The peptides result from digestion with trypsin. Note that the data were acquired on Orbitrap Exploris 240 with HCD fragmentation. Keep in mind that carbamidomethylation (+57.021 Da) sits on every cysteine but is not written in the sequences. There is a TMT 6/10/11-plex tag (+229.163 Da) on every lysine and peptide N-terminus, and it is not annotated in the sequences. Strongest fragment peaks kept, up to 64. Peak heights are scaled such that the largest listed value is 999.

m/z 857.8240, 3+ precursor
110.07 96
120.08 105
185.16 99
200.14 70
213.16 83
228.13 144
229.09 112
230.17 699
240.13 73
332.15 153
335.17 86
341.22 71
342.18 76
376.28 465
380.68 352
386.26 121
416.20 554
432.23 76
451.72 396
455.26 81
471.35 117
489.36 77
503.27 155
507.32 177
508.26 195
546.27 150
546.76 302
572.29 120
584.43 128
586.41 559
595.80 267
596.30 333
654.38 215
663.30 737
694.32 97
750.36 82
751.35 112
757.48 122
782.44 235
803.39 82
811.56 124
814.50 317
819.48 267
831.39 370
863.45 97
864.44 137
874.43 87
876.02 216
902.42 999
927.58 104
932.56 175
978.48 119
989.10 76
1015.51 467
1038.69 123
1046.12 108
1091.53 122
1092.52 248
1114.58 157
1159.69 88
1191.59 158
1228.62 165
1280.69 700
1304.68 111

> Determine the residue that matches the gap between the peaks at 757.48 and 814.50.
The distance between the peaks is 57.02, which fits the residue mass of glycine (G), 57.02.

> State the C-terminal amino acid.
K = lysine.

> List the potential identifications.
- SDFNGLNNVLVIELGGNPLK	secure, 99%

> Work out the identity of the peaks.
120.08 is imm(F) | 230.17 is tag ion | 376.28 is y(1) | 432.23 is b(2) | 471.35 is y(2)-H2O | 489.36 is y(2) | 586.41 is y(3) | 750.36 is b(5) | 757.48 is y(5) | 814.50 is y(6) | 863.45 is b(6) | 927.58 is y(7) | 1091.53 is b(8)
Likely co-fragmented peptide: SGECPAALVGGINLLLKPNTSVQFMK (4+), giving 503.27 is b(3) | 507.32 is y(2) | 654.38 is y(3) | 663.30 is b(4) | 782.44 is y(4) | 831.39 is b(6) | 902.42 is b(7) | 1015.51 is b(8) | 1114.58 is b(9) | 1228.62 is b(11) | 1280.69 is y(9)